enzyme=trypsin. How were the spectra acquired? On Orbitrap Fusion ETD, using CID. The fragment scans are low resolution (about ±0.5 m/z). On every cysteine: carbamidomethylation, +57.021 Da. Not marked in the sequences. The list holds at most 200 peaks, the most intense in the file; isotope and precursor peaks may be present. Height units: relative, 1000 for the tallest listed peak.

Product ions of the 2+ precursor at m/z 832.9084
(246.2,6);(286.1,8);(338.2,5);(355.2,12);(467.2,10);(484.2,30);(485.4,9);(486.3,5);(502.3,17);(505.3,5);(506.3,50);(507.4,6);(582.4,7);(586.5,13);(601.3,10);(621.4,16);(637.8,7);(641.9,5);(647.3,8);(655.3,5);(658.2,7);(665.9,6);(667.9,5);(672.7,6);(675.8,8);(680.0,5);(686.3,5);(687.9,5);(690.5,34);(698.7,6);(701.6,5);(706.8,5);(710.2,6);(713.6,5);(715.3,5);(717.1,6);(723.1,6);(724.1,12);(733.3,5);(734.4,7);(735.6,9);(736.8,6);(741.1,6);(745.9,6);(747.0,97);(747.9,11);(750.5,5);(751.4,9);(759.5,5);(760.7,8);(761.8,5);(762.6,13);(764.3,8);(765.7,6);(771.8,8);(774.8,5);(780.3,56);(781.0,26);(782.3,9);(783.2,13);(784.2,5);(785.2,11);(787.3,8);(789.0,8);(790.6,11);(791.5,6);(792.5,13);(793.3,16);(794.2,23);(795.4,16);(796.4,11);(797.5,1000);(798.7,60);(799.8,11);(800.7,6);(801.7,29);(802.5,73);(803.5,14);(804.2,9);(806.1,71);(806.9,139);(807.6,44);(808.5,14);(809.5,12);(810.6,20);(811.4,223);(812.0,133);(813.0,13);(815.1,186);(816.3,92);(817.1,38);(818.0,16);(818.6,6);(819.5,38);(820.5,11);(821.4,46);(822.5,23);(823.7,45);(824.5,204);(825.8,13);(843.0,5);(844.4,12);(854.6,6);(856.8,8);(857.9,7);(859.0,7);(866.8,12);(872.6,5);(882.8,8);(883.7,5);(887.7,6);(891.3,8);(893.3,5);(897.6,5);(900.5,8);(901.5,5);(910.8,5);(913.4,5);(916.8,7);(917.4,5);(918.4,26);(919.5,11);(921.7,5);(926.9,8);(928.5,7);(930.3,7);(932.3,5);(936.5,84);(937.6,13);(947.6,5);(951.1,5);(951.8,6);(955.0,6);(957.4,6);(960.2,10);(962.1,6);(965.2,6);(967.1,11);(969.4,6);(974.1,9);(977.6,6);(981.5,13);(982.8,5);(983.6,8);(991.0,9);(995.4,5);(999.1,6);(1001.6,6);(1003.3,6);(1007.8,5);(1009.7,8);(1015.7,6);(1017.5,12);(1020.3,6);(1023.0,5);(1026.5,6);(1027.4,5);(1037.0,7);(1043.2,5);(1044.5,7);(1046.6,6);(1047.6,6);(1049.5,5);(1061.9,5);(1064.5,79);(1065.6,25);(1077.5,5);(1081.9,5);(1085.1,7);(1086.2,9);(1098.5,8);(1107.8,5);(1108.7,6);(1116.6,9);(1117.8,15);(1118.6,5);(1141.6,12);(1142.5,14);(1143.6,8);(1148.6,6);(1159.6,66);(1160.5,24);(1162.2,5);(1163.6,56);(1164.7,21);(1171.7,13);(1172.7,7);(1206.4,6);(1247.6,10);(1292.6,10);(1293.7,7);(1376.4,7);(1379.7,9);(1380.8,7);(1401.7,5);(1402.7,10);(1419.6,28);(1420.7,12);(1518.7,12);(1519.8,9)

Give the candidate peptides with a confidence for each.
(carb)-ELSEVKDSLDMEVK
Probability: 0.85

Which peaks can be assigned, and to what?
b(4)-H2O: 484.2
b(4)-H2O isotope: 485.4
y(4): 506.3
y(4) isotope: 507.4
y(12)++: 690.5
y(13)++: 747.0
y(7): 821.4
y(7) isotope: 822.5
y(8)-H2O: 918.4
y(8)-H2O isotope: 919.5
y(8): 936.5
y(8) isotope: 937.6
y(9): 1064.5
y(9) isotope: 1065.6
b(10): 1159.6
b(10) isotope: 1160.5
y(10): 1163.6
y(10) isotope: 1164.7
b(12): 1419.6
b(12) isotope: 1420.7

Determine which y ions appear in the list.
y4, y7, y8, y9, y10, y12 and y13.

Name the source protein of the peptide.
Endophilin-A1 (Sh3gl2, Q62420), residues 123 to 136.